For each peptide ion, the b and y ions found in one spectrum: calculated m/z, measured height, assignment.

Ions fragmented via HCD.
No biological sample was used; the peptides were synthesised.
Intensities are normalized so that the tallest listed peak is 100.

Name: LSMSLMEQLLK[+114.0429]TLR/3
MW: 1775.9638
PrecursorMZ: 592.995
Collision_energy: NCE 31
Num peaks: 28
175.119 25 y1
201.123 75 b2
288.203 19 y2
332.164 23 b3
372.740 14 y5^2+
389.251 65 y3
419.196 14 b4
429.282 8 y6^2+
493.311 8 y7^2+
532.280 3 b5
557.833 5 y8^2+
623.353 44 y9^2+
631.389 100 y4
663.320 4 b6
679.895 29 y10^2+
723.411 51 y11^2+
744.473 96 y5
788.931 32 y12^2+
792.363 3 b7
832.447 43 y13^2+
857.557 63 y6
920.422 13 b8
985.615 58 y7
1033.506 6 b9
1114.658 61 y8
1245.698 30 y9
1358.782 3 y10
1445.814 5 y11

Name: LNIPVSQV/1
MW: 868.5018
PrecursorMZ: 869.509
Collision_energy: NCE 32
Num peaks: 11
228.134 63 b2
246.145 8 y2
333.177 32 y3
341.218 13 b3
432.245 2 y4
438.271 6 b4
529.298 100 y5
537.340 4 b5
624.372 4 b6
642.382 10 y6
752.430 3 b7

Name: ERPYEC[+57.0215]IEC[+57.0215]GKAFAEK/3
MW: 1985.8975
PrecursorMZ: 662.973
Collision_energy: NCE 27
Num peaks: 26
147.113 100 y1
276.155 20 y2
286.151 30 b2
347.193 11 y3
375.711 10 y7^2+
418.174 19 b6^2+
455.726 14 y8^2+
474.716 11 b7^2+
494.261 32 y4
520.247 24 y9^2+
565.298 22 y5
576.790 11 y10^2+
656.805 20 y11^2+
675.310 50 b5
693.393 12 y6
747.329 16 b12^2+
750.414 38 y7
835.340 63 b6
851.384 31 y14^2+
856.382 10 b14^2+
910.445 62 y8
920.903 12 b15^2+
948.424 26 b7
1039.488 48 y9
1077.467 38 b8
1152.572 10 y10

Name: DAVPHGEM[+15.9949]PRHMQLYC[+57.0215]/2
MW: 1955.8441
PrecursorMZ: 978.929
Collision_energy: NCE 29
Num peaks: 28
179.048 4 y1
187.071 11 b2
286.140 6 b3
342.112 6 y2
383.193 2 b4
520.251 5 b5
577.273 6 b6
583.254 1 y4
622.285 1 b11^2+
687.806 2 b12^2+
706.315 4 b7
719.307 3 y11^2+
751.835 8 b13^2+
787.837 10 y12^2+
808.377 12 b14^2+
836.363 100 y13^2+
851.354 2 y6
853.351 2 b8
885.897 4 y14^2+
889.909 14 b15^2+
921.416 6 y15^2+
1104.508 6 y8
1251.543 4 y9
1374.604 5 b12
1380.586 2 y10
1437.607 13 y11
1574.666 5 y12
1671.719 7 y13

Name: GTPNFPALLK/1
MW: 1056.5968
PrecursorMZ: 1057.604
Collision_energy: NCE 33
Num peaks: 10
147.113 18 y1
260.197 9 y2
373.281 8 y3
517.241 14 b5
541.371 100 y5
688.439 16 y6
798.414 8 b8
802.482 3 y7
899.535 43 y8
911.499 6 b9

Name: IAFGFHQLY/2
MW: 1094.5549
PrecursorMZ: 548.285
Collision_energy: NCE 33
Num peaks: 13
182.081 58 y1
185.128 100 b2
295.165 10 y2
332.197 6 b3
423.224 9 y3
456.224 16 y7^2+
560.283 53 y4
707.351 10 y5
764.373 47 y6
801.404 54 b7
911.441 93 y7
914.488 8 b8
982.478 68 y8

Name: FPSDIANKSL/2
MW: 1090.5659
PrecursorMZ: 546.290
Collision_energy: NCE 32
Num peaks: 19
132.102 21 y1
219.134 35 y2
245.128 34 b2
332.160 7 b3
347.229 19 y3
447.187 16 b4
461.272 19 y4
472.756 100 y9^2+
480.743 8 b9^2+
532.309 32 y5
560.271 10 b5
631.309 11 b6
645.393 18 y6
745.352 9 b7
760.420 19 y7
847.452 54 y8
873.446 8 b8
944.505 20 y9
960.479 3 b9

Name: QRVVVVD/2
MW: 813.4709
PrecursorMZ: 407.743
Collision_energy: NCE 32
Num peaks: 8
134.045 16 y1
233.113 15 y2
242.156 3 b4^2+
285.167 5 b2
384.235 10 b3
483.304 55 b4
582.372 100 b5
681.441 8 b6

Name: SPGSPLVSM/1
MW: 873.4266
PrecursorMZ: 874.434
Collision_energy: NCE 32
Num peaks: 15
150.058 5 y1
185.092 23 b2
237.090 20 y2
242.114 56 b3
329.146 77 b4
336.159 20 y3
426.198 21 b5
449.243 6 y4
539.282 68 b6
546.296 100 y5
633.328 5 y6
638.351 52 b7
690.349 2 y7
725.383 9 b8
787.402 12 y8

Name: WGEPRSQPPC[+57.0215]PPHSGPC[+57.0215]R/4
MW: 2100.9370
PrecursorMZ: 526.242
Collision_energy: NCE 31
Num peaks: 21
175.119 12 y1
244.108 2 b2
357.172 9 b6^2+
373.151 2 b3
405.687 6 y7^2+
421.190 9 y11^3+
432.202 5 y3
454.214 68 y8^2+
469.728 3 b8^2+
489.224 14 y4
534.229 6 y9^2+
576.256 32 y5
577.272 81 y15^3+
582.755 12 y10^2+
620.286 12 y16^3+
631.282 39 y11^2+
639.293 100 y17^3+
713.315 17 y6
810.368 24 y7
841.395 7 b7
907.420 28 y8